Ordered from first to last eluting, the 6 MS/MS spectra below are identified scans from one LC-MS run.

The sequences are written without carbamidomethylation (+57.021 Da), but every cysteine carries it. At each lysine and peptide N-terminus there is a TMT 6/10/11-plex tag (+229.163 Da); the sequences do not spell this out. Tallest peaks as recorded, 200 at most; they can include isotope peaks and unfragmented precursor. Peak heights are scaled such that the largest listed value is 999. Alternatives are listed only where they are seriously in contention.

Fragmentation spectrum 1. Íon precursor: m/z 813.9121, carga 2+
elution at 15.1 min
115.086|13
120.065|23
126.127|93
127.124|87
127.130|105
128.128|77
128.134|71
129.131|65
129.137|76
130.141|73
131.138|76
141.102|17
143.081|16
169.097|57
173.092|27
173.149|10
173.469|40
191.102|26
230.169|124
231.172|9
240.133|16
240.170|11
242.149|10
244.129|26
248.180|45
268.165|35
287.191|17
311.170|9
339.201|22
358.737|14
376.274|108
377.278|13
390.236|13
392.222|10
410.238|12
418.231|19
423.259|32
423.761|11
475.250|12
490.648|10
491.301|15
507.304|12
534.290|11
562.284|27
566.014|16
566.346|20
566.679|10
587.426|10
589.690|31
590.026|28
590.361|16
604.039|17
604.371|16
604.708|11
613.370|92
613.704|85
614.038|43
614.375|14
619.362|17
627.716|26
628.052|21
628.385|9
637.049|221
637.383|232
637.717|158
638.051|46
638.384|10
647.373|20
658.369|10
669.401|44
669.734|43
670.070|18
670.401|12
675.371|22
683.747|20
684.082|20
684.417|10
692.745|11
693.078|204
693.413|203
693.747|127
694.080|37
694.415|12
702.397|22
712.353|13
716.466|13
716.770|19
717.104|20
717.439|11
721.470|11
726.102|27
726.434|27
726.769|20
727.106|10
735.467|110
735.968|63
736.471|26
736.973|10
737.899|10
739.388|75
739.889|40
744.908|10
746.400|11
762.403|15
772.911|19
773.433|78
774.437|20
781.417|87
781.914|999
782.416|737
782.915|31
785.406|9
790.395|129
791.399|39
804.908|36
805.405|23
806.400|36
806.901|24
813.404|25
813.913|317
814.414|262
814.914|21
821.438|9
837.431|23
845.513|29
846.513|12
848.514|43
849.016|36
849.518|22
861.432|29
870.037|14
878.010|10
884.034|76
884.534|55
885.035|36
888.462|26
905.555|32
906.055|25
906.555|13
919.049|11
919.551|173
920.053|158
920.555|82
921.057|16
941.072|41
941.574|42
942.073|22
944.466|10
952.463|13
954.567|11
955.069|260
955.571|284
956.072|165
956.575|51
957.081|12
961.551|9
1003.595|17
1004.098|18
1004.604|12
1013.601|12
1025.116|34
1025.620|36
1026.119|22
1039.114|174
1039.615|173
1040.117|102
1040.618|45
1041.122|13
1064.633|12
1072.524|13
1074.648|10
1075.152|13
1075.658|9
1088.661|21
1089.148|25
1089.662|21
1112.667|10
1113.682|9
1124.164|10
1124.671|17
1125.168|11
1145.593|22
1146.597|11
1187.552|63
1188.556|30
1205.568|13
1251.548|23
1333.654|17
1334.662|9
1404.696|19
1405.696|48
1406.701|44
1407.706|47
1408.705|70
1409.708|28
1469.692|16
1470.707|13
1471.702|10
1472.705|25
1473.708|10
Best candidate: GMGSIDAM[Oxidation]QDK
P(correct): 90%
Next best: none close
Precursor mass error: -3.8 ppm; Matched intensity: 41%; Neutral mass: 1625.810 Da
Matched peaks: 126.13 (reporter); 127.12 (reporter); 127.13 (reporter); 128.13 (reporter); 128.13 (reporter); 129.13 (reporter); 129.14 (reporter); 130.14 (reporter); 131.14 (reporter); 230.17 (cleaved tag); 231.17 (cleaved tag isotope); 287.19 (b1); 376.27 (y1); 377.28 (y1 isotope); 390.24 (a2); 418.23 (b2); 475.25 (b3); 491.30 (y2); 534.29 (a4); 562.28 (b4); 619.36 (y3); 647.37 (a5); 675.37 (b5); 702.40 (y4-CH4SO); 762.40 (a6); 773.43 (y5-CH4SO); 774.44 (y5-CH4SO isotope); 781.91 (precursor-CH4SO++); 782.42 (precursor-CH4SO++ isotope); 782.92 (precursor-CH4SO++ 2nd isotope); 790.40 (b6); 791.40 (b6 isotope); 804.91 (precursor-H2O++); 805.41 (precursor-H2O++ isotope); 813.91 (precursor++); 814.41 (precursor++ isotope); 814.91 (precursor++ 2nd isotope); 837.43 (y5); 861.43 (b7); 888.46 (y6-CH4SO); 944.47 (b8-CH4SO); 952.46 (y6); 1072.52 (b9-CH4SO); 1145.59 (y9-CH4SO); 1146.60 (y9-CH4SO isotope); 1187.55 (b10-CH4SO); 1188.56 (b10-CH4SO isotope); 1251.55 (b10)

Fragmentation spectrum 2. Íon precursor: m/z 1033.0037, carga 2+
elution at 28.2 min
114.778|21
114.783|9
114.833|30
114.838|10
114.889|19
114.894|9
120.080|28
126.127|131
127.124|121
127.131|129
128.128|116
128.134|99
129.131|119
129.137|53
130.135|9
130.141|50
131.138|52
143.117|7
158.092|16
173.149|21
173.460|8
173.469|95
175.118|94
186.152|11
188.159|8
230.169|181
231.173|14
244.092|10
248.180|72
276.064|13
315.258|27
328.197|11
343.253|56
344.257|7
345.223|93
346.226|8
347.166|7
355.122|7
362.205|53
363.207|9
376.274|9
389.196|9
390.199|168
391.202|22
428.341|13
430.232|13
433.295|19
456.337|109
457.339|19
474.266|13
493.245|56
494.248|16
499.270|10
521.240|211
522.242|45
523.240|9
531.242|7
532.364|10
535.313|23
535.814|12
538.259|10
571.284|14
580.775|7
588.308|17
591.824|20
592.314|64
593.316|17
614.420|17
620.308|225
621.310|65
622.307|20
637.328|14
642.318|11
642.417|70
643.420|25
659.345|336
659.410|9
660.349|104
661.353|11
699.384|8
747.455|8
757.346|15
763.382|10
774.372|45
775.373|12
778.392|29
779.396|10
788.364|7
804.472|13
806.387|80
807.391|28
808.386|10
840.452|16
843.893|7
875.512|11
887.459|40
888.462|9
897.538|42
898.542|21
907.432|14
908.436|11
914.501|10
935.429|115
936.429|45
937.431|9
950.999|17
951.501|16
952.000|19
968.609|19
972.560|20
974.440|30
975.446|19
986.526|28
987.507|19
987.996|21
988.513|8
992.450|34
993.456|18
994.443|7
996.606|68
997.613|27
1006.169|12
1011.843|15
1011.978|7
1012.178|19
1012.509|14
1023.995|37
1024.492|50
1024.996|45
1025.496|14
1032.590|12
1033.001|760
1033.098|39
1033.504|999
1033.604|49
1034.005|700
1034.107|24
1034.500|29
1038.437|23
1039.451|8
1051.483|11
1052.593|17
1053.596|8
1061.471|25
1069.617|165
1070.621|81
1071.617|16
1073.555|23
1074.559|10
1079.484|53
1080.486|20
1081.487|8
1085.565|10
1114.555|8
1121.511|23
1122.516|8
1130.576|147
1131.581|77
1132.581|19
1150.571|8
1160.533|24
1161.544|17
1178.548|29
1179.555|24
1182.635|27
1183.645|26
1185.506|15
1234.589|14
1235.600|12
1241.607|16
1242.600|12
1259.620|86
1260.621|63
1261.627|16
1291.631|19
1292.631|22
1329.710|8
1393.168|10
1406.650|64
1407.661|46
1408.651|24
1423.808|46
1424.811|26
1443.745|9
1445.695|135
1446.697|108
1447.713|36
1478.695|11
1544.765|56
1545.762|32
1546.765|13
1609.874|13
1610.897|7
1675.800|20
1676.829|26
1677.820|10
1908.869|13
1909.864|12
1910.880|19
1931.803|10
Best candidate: CMVWEGSVLDANEGIR
P(correct): 99%
Next best: none close
Precursor mass error: -2.1 ppm; Matched intensity: 76%; Neutral mass: 2063.993 Da
Matched peaks: 126.13 (reporter); 127.12 (reporter); 127.13 (reporter); 128.13 (reporter); 128.13 (reporter); 129.13 (reporter); 129.14 (reporter); 130.14 (reporter); 130.14 (reporter); 131.14 (reporter); 158.09 (y1-NH3); 175.12 (y1); 230.17 (cleaved tag); 231.17 (cleaved tag isotope); 244.09 (int. NE); 328.20 (y3-NH3); 345.22 (y3); 346.23 (y3 isotope); 362.21 (a1); 363.21 (a1 isotope); 390.20 (b1); 391.20 (b1 isotope); 474.27 (y4); 493.25 (a2); 494.25 (a2 isotope); 521.24 (b2); 522.24 (b2 isotope); 571.28 (y5-NH3); 588.31 (y5); 592.31 (a3); 593.32 (a3 isotope); 620.31 (b3); 621.31 (b3 isotope); 642.32 (y6-NH3); 659.35 (y6); 660.35 (y6 isotope); 661.35 (y6 2nd isotope); 757.35 (y7-NH3); 774.37 (y7); 775.37 (y7 isotope); 778.39 (a4); 779.40 (a4 isotope); 806.39 (b4); 807.39 (b4 isotope); 887.46 (y8); 888.46 (y8 isotope); 907.43 (a5); 908.44 (a5 isotope); 935.43 (b5); 936.43 (b5 isotope); 937.43 (b5 2nd isotope); 974.44 (b6-H2O); 975.45 (b6-H2O isotope); 986.53 (y9); 992.45 (b6); 993.46 (b6 isotope); 1024.00 (precursor-H2O++); 1024.49 (precursor-H2O++ isotope); 1025.00 (precursor-H2O++ 2nd isotope); 1025.50 (precursor-H2O++ 3rd isotope); 1033.00 (precursor++); 1033.50 (precursor++ isotope); 1034.01 (precursor++ 2nd isotope); 1034.50 (precursor++ 3rd isotope); 1051.48 (a7); 1061.47 (b7-H2O); 1073.56 (y10); 1074.56 (y10 isotope); 1079.48 (b7); 1080.49 (b7 isotope); 1081.49 (b7 2nd isotope); 1130.58 (y11); 1131.58 (y11 isotope); 1132.58 (y11 2nd isotope); 1160.53 (b8-H2O); 1161.54 (b8-H2O isotope); 1178.55 (b8); 1179.56 (b8 isotope); 1241.61 (y12-H2O); 1242.60 (y12-H2O isotope); 1259.62 (y12); 1260.62 (y12 isotope); 1261.63 (y12 2nd isotope); 1291.63 (b9); 1292.63 (b9 isotope); 1406.65 (b10); 1407.66 (b10 isotope); 1445.70 (y13); 1446.70 (y13 isotope); 1544.77 (y14); 1545.76 (y14 isotope); 1546.77 (y14 2nd isotope); 1675.80 (y15)

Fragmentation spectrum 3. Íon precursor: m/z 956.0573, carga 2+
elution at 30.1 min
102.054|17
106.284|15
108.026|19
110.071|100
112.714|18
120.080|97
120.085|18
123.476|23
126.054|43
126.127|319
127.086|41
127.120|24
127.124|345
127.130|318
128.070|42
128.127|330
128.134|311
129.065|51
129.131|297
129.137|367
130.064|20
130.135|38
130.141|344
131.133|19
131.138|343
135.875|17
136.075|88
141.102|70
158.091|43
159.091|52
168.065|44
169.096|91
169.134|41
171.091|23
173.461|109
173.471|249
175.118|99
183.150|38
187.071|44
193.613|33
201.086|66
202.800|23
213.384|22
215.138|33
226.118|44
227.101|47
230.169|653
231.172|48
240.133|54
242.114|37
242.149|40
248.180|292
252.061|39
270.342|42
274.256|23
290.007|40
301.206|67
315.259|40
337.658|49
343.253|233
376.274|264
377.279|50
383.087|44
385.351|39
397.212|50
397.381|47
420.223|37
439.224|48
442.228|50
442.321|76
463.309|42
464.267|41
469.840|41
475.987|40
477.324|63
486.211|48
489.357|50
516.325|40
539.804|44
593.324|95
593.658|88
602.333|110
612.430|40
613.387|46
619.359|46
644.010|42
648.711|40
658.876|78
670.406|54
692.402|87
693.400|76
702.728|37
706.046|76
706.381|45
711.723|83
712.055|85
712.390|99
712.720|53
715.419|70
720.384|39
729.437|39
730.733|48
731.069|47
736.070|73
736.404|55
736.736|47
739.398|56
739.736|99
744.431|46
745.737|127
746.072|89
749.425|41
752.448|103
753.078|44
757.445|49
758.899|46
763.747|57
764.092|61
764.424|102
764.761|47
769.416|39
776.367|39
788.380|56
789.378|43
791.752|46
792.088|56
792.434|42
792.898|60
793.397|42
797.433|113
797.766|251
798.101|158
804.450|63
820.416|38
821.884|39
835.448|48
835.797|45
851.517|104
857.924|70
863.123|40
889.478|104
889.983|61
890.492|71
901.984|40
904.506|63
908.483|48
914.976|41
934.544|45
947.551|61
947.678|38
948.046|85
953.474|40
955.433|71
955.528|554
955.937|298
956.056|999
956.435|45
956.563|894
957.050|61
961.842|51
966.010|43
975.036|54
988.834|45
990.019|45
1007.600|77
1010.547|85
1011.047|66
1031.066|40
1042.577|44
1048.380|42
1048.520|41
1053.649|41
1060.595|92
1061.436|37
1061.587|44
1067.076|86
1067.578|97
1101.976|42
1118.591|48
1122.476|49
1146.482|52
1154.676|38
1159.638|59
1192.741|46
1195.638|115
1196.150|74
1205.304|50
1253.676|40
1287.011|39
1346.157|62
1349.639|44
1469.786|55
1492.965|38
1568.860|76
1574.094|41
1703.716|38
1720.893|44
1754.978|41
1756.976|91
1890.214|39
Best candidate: IVGNGSFGVVFQTK
P(correct): 99%
Next best: none close
Precursor mass error: -1.6 ppm; Matched intensity: 42%; Neutral mass: 1910.100 Da
Matched peaks: 120.08 (imm F); 126.13 (reporter); 127.12 (reporter); 127.12 (reporter); 127.13 (reporter); 128.13 (reporter); 128.13 (reporter); 129.13 (reporter); 129.14 (reporter); 130.14 (reporter); 130.14 (reporter); 131.13 (reporter); 131.14 (reporter); 230.17 (cleaved tag); 231.17 (cleaved tag isotope); 315.26 (a1); 343.25 (b1); 376.27 (y1); 377.28 (y1 isotope); 442.32 (b2); 477.32 (y2); 613.39 (b4); 670.41 (b5); 752.45 (y4); 757.45 (b6); 851.52 (y5); 904.51 (b7); 947.55 (precursor-NH3++); 948.05 (precursor-NH3++ isotope); 956.06 (precursor++); 956.56 (precursor++ isotope); 1007.60 (y7); 1042.58 (b9-H2O); 1060.60 (b9); 1154.68 (y8); 1469.79 (y12); 1568.86 (y13)

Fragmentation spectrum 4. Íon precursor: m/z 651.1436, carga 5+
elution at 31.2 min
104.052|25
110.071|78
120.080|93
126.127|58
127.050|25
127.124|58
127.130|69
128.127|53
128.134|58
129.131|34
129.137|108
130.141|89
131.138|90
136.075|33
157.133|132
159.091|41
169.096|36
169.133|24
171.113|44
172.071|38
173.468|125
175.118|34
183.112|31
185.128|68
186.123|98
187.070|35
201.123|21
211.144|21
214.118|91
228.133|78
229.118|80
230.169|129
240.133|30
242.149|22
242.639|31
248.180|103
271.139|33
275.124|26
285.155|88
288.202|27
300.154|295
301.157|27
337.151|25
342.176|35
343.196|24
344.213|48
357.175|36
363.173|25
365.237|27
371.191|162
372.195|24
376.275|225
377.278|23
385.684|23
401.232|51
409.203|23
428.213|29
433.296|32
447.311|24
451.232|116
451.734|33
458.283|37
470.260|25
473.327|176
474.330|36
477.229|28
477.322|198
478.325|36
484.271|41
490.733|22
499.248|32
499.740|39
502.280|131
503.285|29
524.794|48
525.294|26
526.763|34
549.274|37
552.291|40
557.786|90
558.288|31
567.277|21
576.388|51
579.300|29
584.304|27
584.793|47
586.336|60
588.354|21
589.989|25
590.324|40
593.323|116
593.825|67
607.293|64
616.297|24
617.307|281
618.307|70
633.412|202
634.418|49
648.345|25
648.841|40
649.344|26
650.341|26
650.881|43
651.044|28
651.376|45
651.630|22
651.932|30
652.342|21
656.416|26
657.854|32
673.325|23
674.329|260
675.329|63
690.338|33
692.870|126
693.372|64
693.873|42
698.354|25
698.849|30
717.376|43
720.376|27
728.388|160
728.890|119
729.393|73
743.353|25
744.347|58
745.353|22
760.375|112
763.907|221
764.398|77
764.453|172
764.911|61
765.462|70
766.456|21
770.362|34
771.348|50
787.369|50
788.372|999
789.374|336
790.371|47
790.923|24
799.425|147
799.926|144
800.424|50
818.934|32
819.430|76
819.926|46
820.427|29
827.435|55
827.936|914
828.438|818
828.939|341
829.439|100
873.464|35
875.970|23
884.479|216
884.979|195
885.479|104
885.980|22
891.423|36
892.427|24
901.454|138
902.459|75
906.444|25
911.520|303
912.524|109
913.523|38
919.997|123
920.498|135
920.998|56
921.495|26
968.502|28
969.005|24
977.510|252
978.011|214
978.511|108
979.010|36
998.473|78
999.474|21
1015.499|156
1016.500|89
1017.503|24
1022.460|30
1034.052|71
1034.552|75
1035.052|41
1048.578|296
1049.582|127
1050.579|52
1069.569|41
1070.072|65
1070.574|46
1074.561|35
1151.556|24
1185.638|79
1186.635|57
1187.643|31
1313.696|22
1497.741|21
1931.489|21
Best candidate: NGTDGNLNVAIDAIGAAAAQHHFMGVTK
P(correct): 99%
Next best: none close
Precursor mass error: -3.3 ppm; Matched intensity: 83%; Neutral mass: 3250.682 Da
Matched peaks: 104.05 (imm M); 110.07 (imm H); 120.08 (imm F); 126.13 (reporter); 127.12 (reporter); 127.13 (reporter); 128.13 (reporter); 128.13 (reporter); 129.13 (reporter); 129.14 (reporter); 130.14 (reporter); 131.14 (reporter); 157.13 (int. AI-CO); 171.11 (int. VA); 172.07 (int. GN); 183.11 (int. VT-H2O); 185.13 (int. AI); 186.12 (int. NV-CO); 187.07 (int. DA); 201.12 (int. VT); 214.12 (int. NV); 228.13 (int. NL); 229.12 (int. ID); 230.17 (cleaved tag); 242.15 (int. AIG); 271.14 (int. AAQ); 275.12 (int. HH); 285.16 (int. GNL); 300.15 (int. AID); 301.16 (int. AID isotope); 342.18 (int. NLN); 344.21 (b1); 357.18 (int. DAIG); 371.19 (int. AIDA); 372.20 (int. AIDA isotope); 376.28 (y1); 377.28 (y1 isotope); 401.23 (b2); 477.32 (y2); 478.33 (y2 isotope); 484.27 (b3-H2O); 502.28 (b3); 503.29 (b3 isotope); 524.79 (y7++); 525.29 (y7++ isotope); 552.29 (y14+++); 576.39 (y3); 589.99 (y15+++); 590.32 (y15+++ isotope); 593.32 (y8++); 593.83 (y8++ isotope); 617.31 (b4); 618.31 (b4 isotope); 633.41 (y4); 634.42 (y4 isotope); 648.35 (y9-H2O++); 648.84 (y9-NH3++); 649.34 (y9-NH3++ isotope); 674.33 (b5); 675.33 (b5 isotope); 692.87 (y10++); 693.37 (y10++ isotope); 693.87 (y10++ 2nd isotope); 728.39 (y11++); 728.89 (y11++ isotope); 729.39 (y11++ 2nd isotope); 760.38 (a6); 763.91 (y12++); 764.45 (y5); 765.46 (y5 isotope); 770.36 (b6-H2O); 771.35 (b6-NH3); 788.37 (b6); 789.37 (b6 isotope); 790.37 (b6 2nd isotope); 799.43 (y13++); 799.93 (y13++ isotope); 800.42 (y13++ 2nd isotope); 818.93 (y14-H2O++); 819.43 (y14-NH3++); 819.93 (y14-NH3++ isotope); 820.43 (y14-NH3++ 2nd isotope); 827.94 (y14++); 828.44 (y14++ isotope); 828.94 (y14++ 2nd isotope); 829.44 (y14++ 3rd isotope); 873.46 (a7); 875.97 (y15-NH3++); 884.48 (y15++); 884.98 (y15++ isotope); 885.48 (y15++ 2nd isotope); 885.98 (y15++ 3rd isotope); 901.45 (b7); 902.46 (b7 isotope); 911.52 (y6); 912.52 (y6 isotope); 913.52 (y6 2nd isotope); 920.00 (y16++); 920.50 (y16++ isotope); 921.00 (y16++ 2nd isotope); 921.50 (y16++ 3rd isotope); 968.50 (y17-H2O++); 969.01 (y17-H2O++ isotope); 977.51 (y17++); 978.01 (y17++ isotope); 978.51 (y17++ 2nd isotope); 979.01 (y17++ 3rd isotope); 998.47 (b8-NH3); 999.47 (b8-NH3 isotope); 1015.50 (b8); 1016.50 (b8 isotope); 1017.50 (b8 2nd isotope); 1034.05 (y18++); 1034.55 (y18++ isotope); 1035.05 (y18++ 2nd isotope); 1048.58 (y7); 1049.58 (y7 isotope); 1050.58 (y7 2nd isotope); 1069.57 (y19++); 1070.07 (y19++ isotope); 1070.57 (y19++ 2nd isotope); 1185.64 (y8); 1186.64 (y8 isotope); 1187.64 (y8 2nd isotope); 1313.70 (y9)

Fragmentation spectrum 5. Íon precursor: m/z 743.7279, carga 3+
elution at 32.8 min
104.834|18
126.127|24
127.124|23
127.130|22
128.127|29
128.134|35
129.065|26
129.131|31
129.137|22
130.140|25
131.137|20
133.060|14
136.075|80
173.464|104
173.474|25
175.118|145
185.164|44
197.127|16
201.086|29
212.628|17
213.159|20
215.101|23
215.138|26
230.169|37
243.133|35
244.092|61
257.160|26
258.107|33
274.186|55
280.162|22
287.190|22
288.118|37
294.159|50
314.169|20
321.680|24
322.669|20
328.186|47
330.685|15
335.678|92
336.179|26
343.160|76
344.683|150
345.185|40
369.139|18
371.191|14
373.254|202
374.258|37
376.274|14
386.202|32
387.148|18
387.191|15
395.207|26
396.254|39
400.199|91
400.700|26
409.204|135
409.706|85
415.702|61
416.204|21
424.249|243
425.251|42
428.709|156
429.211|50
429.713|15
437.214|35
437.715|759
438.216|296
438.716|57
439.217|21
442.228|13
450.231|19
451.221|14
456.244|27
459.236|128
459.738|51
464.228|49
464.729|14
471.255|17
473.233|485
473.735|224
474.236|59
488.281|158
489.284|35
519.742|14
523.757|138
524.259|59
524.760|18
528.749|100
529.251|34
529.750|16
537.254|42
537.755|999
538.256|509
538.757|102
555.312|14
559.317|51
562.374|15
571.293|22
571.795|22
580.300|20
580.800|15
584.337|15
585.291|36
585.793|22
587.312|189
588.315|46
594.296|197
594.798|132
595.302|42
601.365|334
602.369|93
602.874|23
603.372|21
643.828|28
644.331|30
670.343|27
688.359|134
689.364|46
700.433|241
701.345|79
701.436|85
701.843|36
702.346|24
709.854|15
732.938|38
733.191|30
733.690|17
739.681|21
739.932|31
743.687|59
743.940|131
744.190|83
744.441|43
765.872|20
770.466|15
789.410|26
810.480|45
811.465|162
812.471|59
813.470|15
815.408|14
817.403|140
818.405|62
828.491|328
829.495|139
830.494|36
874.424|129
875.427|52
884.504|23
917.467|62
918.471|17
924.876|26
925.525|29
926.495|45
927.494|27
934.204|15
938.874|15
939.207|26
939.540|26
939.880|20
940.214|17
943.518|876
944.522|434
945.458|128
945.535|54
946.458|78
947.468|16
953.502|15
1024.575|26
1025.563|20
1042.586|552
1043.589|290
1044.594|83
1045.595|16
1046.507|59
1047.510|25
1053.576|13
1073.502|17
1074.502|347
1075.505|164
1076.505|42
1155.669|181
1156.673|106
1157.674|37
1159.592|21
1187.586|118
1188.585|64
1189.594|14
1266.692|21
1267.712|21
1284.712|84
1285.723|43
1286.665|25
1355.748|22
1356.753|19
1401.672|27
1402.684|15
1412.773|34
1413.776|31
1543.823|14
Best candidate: GHYTEGAELVDQVLDVVR
P(correct): 99%
Next best: none close
Precursor mass error: -1.0 ppm; Matched intensity: 88%; Neutral mass: 2228.162 Da
Matched peaks: 126.13 (reporter); 127.12 (reporter); 127.13 (reporter); 128.13 (reporter); 128.13 (reporter); 129.07 (int. GA); 129.13 (reporter); 129.14 (reporter); 130.14 (reporter); 131.14 (reporter); 136.08 (imm Y); 175.12 (y1); 185.16 (int. LV-CO); 201.09 (int. AE); 212.63 (b2++); 213.16 (int. LV); 215.10 (int. VD); 215.14 (int. EL-CO); 230.17 (cleaved tag); 243.13 (int. EL); 244.09 (int. DQ); 257.16 (y2-NH3); 258.11 (int. EGA); 274.19 (y2); 287.19 (b1); 288.12 (int. TEG); 294.16 (b3++); 314.17 (int. AEL); 328.19 (int. LVD); 335.68 (b4-H2O++); 336.18 (b4-H2O++ isotope); 343.16 (int. VDQ); 344.68 (b4++); 345.19 (b4++ isotope); 371.19 (int. GAEL); 373.25 (y3); 374.26 (y3 isotope); 387.15 (int. EGAE); 396.25 (a2); 400.20 (b5-H2O++); 400.70 (b5-H2O++ isotope); 409.20 (b5++); 409.71 (b5++ isotope); 424.25 (b2); 425.25 (b2 isotope); 428.71 (b6-H2O++); 429.21 (b6-H2O++ isotope); 429.71 (b6-H2O++ 2nd isotope); 437.72 (b6++); 438.22 (b6++ isotope); 438.72 (b6++ 2nd isotope); 439.22 (b6++ 3rd isotope); 442.23 (int. VDQV); 456.24 (int. LVDQ); 464.23 (b7-H2O++); 464.73 (b7-H2O++ isotope); 471.26 (y4-NH3); 473.23 (b7++); 473.74 (b7++ isotope); 474.24 (b7++ 2nd isotope); 488.28 (y4); 489.28 (y4 isotope); 528.75 (b8-H2O++); 529.25 (b8-H2O++ isotope); 529.75 (b8-H2O++ 2nd isotope); 537.76 (b8++); 538.26 (b8++ isotope); 538.76 (b8++ 2nd isotope); 559.32 (a3); 584.34 (y5-NH3); 585.29 (b9-H2O++); 585.79 (b9-H2O++ isotope); 587.31 (b3); 588.32 (b3 isotope); 594.30 (b9++); 594.80 (b9++ isotope); 595.30 (b9++ 2nd isotope); 601.37 (y5); 602.37 (y5 isotope); 603.37 (y5 2nd isotope); 643.83 (b10++); 644.33 (b10++ isotope); 670.34 (b4-H2O); 688.36 (b4); 689.36 (b4 isotope); 700.43 (y6); 701.35 (b11++); 701.44 (y6 isotope); 701.84 (b11++ isotope); 702.35 (b11++ 2nd isotope); 789.41 (a5); 810.48 (y7-H2O); 811.47 (y7-NH3); 812.47 (y7-NH3 isotope); 813.47 (y7-NH3 2nd isotope); 817.40 (b5); 818.41 (b5 isotope); 828.49 (y7); 829.50 (y7 isotope); 830.49 (y7 2nd isotope); 874.42 (b6); 875.43 (b6 isotope); 917.47 (a7); 918.47 (a7 isotope); 926.50 (y8-NH3); 927.49 (y8-NH3 isotope); 943.52 (y8); 944.52 (y8 isotope); 945.46 (b7); 946.46 (b7 isotope); 947.47 (b7 2nd isotope); 1024.58 (y9-H2O); 1025.56 (y9-NH3); 1042.59 (y9); 1043.59 (y9 isotope); 1044.59 (y9 2nd isotope); 1045.60 (y9 3rd isotope); 1046.51 (a8); 1047.51 (a8 isotope); 1074.50 (b8); 1075.51 (b8 isotope); 1076.51 (b8 2nd isotope); 1155.67 (y10); 1156.67 (y10 isotope); 1157.67 (y10 2nd isotope); 1159.59 (a9); 1187.59 (b9); 1188.59 (b9 isotope); 1189.59 (b9 2nd isotope); 1266.69 (y11-H2O); 1284.71 (y11); 1285.72 (y11 isotope); 1286.67 (b10); 1355.75 (y12); 1356.75 (y12 isotope); 1401.67 (b11); 1402.68 (b11 isotope); 1412.77 (y13); 1413.78 (y13 isotope)

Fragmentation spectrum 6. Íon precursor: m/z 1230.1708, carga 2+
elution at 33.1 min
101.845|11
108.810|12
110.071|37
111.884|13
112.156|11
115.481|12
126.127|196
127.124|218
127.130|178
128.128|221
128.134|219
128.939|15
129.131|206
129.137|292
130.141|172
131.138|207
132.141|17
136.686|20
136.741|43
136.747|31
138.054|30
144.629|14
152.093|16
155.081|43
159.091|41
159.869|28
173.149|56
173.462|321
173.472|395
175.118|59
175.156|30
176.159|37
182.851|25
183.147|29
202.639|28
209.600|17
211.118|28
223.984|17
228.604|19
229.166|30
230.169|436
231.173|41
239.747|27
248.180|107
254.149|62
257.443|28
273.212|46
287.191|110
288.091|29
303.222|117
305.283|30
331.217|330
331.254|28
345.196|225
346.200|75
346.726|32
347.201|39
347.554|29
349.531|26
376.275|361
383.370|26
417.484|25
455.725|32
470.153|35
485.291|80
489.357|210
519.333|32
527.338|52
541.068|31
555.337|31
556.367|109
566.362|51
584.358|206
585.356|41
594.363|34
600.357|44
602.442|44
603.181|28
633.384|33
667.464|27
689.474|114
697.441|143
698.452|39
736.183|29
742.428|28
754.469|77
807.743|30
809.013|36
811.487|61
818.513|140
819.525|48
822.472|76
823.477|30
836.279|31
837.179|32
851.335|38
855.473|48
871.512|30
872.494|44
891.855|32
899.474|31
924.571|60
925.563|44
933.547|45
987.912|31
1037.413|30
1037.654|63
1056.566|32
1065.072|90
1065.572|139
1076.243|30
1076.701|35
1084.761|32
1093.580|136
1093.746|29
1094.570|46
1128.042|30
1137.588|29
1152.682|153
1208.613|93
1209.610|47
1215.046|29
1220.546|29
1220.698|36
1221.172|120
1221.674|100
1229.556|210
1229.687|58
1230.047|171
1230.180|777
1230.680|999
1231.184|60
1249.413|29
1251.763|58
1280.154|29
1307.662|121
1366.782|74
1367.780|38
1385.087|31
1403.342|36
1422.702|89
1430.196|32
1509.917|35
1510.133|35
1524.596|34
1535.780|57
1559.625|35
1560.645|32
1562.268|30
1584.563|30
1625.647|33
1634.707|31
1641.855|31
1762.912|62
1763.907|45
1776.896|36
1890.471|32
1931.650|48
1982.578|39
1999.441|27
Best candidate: TPGVIGGLLDVDCDESIIK
P(correct): 99%
Next best: none close
Precursor mass error: -5.1 ppm; Matched intensity: 62%; Neutral mass: 2458.327 Da
Matched peaks: 126.13 (reporter); 127.12 (reporter); 127.13 (reporter); 128.13 (reporter); 128.13 (reporter); 129.13 (reporter); 129.14 (reporter); 130.14 (reporter); 131.14 (reporter); 132.14 (reporter isotope); 155.08 (int. PG); 230.17 (cleaved tag); 231.17 (cleaved tag isotope); 254.15 (int. PGV); 303.22 (a1); 331.22 (b1); 376.28 (y1); 485.29 (b3); 489.36 (y2); 556.37 (a4); 584.36 (b4); 602.44 (y3); 689.47 (y4); 697.44 (b5); 754.47 (b6); 811.49 (b7); 818.51 (y5); 924.57 (b8); 933.55 (y6); 1037.65 (b9); 1056.57 (y18-NH3++); 1065.07 (y18++); 1065.57 (y18++ isotope); 1093.58 (y7); 1152.68 (b10); 1208.61 (y8); 1209.61 (y8 isotope); 1221.17 (precursor-H2O++); 1221.67 (precursor-H2O++ isotope); 1230.18 (precursor++); 1230.68 (precursor++ isotope); 1231.18 (precursor++ 2nd isotope); 1251.76 (b11); 1307.66 (y9); 1366.78 (b12); 1367.78 (b12 isotope); 1422.70 (y10); 1535.78 (y11); 1641.86 (b14); 1762.91 (y14); 1763.91 (y14 isotope)

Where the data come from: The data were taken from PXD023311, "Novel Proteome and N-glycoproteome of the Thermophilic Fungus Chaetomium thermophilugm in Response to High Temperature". Taxonomy: Thermochaetoides thermophila. Recorded for this sample: strain: CGMCC 3.17990; material: mycelium; medium: CCM medium; time: 3 days growth; temperature: 30, 50 and 55 °C mixed in one TMT set; fraction: 14. The proteins were cleaved with trypsin. Acquisition: HCD on Q Exactive Plus.